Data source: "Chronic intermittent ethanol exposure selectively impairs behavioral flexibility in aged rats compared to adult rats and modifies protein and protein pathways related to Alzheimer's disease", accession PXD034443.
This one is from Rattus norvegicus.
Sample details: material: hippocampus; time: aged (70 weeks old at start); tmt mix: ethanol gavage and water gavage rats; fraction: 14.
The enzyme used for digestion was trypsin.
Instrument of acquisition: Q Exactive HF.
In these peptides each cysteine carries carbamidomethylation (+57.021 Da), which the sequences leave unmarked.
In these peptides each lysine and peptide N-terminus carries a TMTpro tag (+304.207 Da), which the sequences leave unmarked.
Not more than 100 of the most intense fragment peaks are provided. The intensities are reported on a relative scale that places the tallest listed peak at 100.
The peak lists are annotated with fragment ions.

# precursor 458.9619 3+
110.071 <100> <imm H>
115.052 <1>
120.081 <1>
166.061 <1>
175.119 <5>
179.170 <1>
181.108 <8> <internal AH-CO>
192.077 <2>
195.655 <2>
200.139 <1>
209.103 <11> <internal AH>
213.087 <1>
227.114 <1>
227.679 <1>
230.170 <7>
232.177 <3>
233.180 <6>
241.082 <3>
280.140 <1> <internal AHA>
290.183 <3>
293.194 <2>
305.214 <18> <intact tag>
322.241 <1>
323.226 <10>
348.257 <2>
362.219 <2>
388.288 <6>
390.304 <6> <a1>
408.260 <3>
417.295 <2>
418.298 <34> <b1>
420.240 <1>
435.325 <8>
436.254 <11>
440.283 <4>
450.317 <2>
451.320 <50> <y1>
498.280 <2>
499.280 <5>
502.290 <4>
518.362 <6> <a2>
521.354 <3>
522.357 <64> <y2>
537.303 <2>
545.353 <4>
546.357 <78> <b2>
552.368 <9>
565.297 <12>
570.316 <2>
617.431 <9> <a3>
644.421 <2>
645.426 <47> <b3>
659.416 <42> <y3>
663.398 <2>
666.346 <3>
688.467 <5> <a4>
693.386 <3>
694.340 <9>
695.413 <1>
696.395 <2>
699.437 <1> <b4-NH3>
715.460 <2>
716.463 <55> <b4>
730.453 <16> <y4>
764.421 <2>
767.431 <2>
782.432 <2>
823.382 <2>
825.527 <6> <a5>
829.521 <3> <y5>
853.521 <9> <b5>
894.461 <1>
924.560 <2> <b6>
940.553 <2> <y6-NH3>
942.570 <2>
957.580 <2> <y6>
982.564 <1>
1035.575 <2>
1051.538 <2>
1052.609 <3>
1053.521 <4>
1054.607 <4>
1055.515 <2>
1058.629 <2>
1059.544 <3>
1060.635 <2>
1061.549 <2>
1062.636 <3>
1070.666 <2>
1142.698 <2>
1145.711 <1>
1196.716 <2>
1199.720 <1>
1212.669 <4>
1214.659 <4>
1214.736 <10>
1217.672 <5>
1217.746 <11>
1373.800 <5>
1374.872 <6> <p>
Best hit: LQVAHAK (99%)
Calculated mass: 1373.8640 Da
Share of listed intensity explained: 70%
Protein's organism: Rattus norvegicus
Precursor neutral mass: 1373.864 Da
Residues whose order the peaks leave open: none